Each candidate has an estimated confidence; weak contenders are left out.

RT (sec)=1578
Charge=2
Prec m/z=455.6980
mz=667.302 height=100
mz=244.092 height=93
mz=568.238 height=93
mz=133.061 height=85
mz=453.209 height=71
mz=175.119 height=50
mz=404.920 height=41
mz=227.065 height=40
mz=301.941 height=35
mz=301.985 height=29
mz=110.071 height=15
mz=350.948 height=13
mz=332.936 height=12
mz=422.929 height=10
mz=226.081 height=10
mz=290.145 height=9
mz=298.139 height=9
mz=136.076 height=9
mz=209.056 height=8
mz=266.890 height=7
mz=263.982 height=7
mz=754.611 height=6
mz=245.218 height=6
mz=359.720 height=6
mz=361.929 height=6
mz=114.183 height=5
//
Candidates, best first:
1) DQVDYDR (very high, 99%)
Modifications: none; Chemical formula: C37H55N11O16; Calculated monoisotopic mass: 909.3828 Da; Precursor mass error: -1.5 ppm; Share of listed intensity explained: 61%; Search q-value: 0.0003
Peak assignments: 136.08 = imm(Y) | 175.12 = y1 | 226.08 = b2-H2O | 227.07 = b2-NH3 | 244.09 = b2 | 290.15 = y2 | 453.21 = y3 | 568.24 = y4 | 667.30 = y5

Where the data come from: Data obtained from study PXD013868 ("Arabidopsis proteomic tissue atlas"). Source organism: Arabidopsis thaliana. Conditions of this sample: strain: Columbia-0; genotype: wild type. Proteolysis: trypsin. Which instrument and fragmentation? Q Exactive HF and HCD.